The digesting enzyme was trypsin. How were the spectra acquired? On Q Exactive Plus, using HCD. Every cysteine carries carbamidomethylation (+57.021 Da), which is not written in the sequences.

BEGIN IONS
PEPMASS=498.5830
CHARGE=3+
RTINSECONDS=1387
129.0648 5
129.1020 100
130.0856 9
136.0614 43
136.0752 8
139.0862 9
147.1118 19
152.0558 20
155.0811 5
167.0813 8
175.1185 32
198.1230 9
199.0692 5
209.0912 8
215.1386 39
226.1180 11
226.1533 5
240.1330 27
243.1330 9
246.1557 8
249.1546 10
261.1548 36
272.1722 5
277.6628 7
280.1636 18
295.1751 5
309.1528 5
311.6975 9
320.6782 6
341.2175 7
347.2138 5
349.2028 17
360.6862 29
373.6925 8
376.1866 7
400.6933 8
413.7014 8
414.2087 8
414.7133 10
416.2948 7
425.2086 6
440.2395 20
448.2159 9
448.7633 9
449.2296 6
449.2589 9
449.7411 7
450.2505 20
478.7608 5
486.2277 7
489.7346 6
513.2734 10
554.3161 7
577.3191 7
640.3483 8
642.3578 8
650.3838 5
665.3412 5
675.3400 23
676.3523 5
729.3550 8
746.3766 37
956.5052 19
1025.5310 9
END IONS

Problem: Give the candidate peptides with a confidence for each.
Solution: LEKS[Phospho]PLAGNKDNK
Assignment confidence: firm, 99%

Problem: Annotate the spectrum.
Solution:
- 129.1020: y1-H2O
- 130.0856: y1-NH3
- 147.1118: y1
- 215.1386: a2
- 243.1330: b2
- 261.1548: y2
- 373.6925: y7^2+
- 478.7608: y9^2+
- 513.2734: y10-H3PO4^2+
- 577.3191: y11-H3PO4^2+
- 650.3838: b6-H3PO4
- 675.3400: y6
- 729.3550: y7-NH3
- 746.3766: y7
- 956.5052: y9
- 1025.5310: y10-H3PO4